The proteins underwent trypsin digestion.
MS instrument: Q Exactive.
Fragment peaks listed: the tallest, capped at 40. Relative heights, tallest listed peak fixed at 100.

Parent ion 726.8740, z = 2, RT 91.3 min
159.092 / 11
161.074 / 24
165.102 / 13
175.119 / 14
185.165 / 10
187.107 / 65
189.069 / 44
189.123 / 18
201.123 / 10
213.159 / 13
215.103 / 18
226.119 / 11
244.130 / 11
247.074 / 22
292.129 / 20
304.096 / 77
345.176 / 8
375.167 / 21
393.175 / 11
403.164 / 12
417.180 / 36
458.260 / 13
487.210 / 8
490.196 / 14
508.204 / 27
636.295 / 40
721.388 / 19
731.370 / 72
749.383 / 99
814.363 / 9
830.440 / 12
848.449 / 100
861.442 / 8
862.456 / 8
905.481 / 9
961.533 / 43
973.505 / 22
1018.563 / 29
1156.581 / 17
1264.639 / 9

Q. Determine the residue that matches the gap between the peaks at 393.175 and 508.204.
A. The residue matching the gap of 115.029 is aspartate (D), residue mass 115.027.

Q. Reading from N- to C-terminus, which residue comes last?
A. It is alanine (A).

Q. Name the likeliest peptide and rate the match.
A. AGYTDKIVIGMDVA
ID confidence: confident, 99%
Competing matches: -

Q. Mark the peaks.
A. 848.449 -> b8; 749.383 -> b7; 304.096 -> int. GMD; 731.370 -> b7-18; 187.107 -> int. DV-28; 189.069 -> int. GM; 961.533 -> b9; 636.295 -> b6; 417.180 -> y4-18; 1018.563 -> b10; 508.204 -> b5; 161.074 -> int. GM-28; 247.074 -> int. MD; 375.167 -> b4-18; 292.129 -> b3; 721.388 -> a7; 189.123 -> y2; 215.103 -> int. DV; 490.196 -> b5-18; 458.260 -> int. TDKI; 213.159 -> int. IV; 403.164 -> int. GMDV; 830.440 -> b8-18; 393.175 -> b4; 244.130 -> int. DK; 185.165 -> int. IV-28; 345.176 -> int. TDK

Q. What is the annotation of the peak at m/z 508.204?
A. The peak at m/z 508.204 belongs to b5, i.e. the first 5 residues (AGYTD), charge 1+.

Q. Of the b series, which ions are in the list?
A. b3, b4, b5, b6, b7, b8, b9 and b10.